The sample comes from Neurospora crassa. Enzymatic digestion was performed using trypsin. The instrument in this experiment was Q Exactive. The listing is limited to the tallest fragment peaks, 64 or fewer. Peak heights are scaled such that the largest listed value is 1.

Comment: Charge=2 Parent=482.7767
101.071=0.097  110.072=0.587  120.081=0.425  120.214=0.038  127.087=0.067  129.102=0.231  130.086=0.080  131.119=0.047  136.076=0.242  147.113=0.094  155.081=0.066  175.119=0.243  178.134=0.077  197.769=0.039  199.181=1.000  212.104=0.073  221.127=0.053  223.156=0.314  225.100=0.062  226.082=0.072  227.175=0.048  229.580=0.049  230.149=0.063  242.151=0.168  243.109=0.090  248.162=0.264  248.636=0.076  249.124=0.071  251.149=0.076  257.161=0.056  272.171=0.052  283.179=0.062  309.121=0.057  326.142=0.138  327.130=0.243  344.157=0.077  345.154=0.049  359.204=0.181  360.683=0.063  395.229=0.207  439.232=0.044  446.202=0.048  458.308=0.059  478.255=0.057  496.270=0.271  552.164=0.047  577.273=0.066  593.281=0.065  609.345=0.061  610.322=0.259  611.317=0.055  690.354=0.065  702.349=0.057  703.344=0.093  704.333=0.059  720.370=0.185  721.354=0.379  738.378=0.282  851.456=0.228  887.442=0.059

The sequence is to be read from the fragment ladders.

The precursor at m/z 482.7767 with charge 2+ has a neutral mass of 963.539 Da.

For the y series, read from the C-terminus and start from water plus a proton (19.018):
y1 147.113: +128.095 = K
y2 248.162: +101.049 = T
y3 395.229: +147.067 = F
y4 496.270: +101.041 = T
y5 610.322: +114.052 = N
y6 738.378: +128.056 = Q
y7 851.456: +113.078 = L/I
From the final y ion to the whole peptide (MH+): 113.09 = L/I

This spectrum was matched to ILQNTFTK, which has a computed mass of 963.539 Da. These steps cannot tell L from I.

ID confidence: 99%
Peak labels: 199.181 [a2], 120.081 [F immonium], 721.354 [y6-NH3], 738.378 [y6], 496.270 [y4], 248.162 [y2], 610.322 [y5], 129.102 [y1-H2O], 851.456 [y7], 395.229 [y3], 720.370 [y6-H2O], 242.151 [internal LQ], 101.071 [Q immonium], 147.113 [y1], 243.109 [internal QN], 130.086 [y1-NH3], 344.157 [internal QNT], 249.124 [internal TF], 360.683 [y6-H2O 2+], 230.149 [y2-H2O], 221.127 [internal TF-CO], 227.175 [b2]